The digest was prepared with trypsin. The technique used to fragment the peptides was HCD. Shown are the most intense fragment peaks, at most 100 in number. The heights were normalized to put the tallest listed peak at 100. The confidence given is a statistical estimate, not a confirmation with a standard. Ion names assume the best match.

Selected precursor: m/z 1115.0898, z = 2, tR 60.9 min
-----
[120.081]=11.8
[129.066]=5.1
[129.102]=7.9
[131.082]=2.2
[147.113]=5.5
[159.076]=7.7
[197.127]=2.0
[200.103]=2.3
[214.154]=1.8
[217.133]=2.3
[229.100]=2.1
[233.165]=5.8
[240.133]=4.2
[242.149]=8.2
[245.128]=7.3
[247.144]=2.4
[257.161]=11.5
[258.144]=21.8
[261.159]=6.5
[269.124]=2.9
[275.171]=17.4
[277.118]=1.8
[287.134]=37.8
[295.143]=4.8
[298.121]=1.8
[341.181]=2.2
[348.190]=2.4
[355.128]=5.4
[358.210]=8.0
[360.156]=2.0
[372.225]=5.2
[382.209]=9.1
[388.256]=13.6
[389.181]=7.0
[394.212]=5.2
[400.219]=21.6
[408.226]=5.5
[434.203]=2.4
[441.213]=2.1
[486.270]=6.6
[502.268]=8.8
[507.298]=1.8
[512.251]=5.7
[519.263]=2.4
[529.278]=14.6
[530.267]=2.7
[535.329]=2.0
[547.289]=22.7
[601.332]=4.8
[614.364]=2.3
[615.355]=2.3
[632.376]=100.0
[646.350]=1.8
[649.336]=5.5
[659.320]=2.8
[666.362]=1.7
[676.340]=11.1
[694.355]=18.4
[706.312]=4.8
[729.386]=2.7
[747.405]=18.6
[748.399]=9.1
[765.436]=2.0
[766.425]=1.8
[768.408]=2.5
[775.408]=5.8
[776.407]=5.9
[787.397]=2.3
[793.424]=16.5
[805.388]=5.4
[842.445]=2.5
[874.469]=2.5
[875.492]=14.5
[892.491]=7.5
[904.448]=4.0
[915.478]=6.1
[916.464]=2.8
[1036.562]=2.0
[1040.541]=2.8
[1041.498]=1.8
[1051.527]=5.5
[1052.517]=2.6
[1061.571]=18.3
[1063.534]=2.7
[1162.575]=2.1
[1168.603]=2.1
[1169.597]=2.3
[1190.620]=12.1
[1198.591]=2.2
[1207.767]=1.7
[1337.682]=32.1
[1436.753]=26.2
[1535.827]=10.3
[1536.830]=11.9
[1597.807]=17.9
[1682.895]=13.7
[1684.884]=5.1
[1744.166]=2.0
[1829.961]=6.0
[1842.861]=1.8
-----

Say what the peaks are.
y1 = 147.113 | y2 = 275.171 | y3 = 388.256 | y4 = 535.329 | y5 = 632.376 | y6 = 747.405 | y7 = 875.492 | y8 = 1061.571 | y9 = 1190.620 | y10 = 1337.682 | y11 = 1436.753 | y12 = 1535.827 | y12^2 = 768.408 | y13 = 1682.895 | y14 = 1829.961 | y14^2 = 915.478 | b2 = 159.076 | b3 = 287.134 | b4 = 400.219 | b5 = 547.289 | b6 = 694.355 | b7 = 793.424 | b8 = 892.491 | b10 = 1168.603 | b13 = 1597.807 | y1-H2O = 129.102 | y2-H2O = 257.161 | y2-NH3 = 258.144 | y5-NH3 = 615.355 | y6-H2O = 729.386 | b3-H2O = 269.124 | b4-H2O = 382.209 | b5-H2O = 529.278 | b5-NH3 = 530.267 | b6-H2O = 676.340 | b7-H2O = 775.408 | a2 = 131.082 | a4 = 372.225 | a6 = 666.362 | int(AQ) = 200.103 | int(QL-CO) = 214.154 | int(PF-CO) = 217.133 | int(LF-CO) = 233.165 | int(QL) = 242.149 | int(PF) = 245.128 | int(FV) = 247.144 | int(LF) = 261.159 | int(FE) = 277.118 | int(FF) = 295.143 | int(KDP) = 341.181 | int(PFI) = 358.210 | int(DPF) = 360.156 | int(FFV) = 394.212 | int(LFF) = 408.226 | int(PFIQ) = 486.270 | int(LFFV) = 507.298 | Imm-F = 120.081 | b7-H2O+i = 776.407 | b10+i = 1169.597 | y12+i = 1536.830

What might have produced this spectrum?
1. SAQLFFVVFEWKDPFIQK, 99%